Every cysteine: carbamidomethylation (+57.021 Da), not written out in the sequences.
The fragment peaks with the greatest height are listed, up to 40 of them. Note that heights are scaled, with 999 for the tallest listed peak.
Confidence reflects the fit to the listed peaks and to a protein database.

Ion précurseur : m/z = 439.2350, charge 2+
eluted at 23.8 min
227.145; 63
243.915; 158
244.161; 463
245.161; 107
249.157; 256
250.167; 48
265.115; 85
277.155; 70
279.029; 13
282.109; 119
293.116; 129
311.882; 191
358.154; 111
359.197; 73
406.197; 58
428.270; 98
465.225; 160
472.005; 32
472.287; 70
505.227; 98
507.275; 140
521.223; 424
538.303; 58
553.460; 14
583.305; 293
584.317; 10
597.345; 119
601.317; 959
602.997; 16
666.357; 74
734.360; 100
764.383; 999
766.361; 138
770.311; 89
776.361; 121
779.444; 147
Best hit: IYELDPK (0.99)
Formula: C41H64N8O13
Calculated mass: 876.4593 Da
Precursor error: -4.4 ppm
Backbone bonds with an ion: 5 of 6
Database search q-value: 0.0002
Precursor neutral mass: 876.455 Da
Annotated peaks: 764.383 -> y6+ | 601.317 -> y5+ | 244.161 -> y2+ | 521.223 -> int(YELD) | 583.305 -> y5-H2O+ | 249.157 -> a2+ | 359.197 -> y3+ | 277.155 -> b2+ | 406.197 -> b3+

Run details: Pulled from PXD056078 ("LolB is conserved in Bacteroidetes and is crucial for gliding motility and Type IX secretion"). The sample comes from Flavobacterium johnsoniae. For digestion, trypsin was used. Acquired on timsTOF Pro.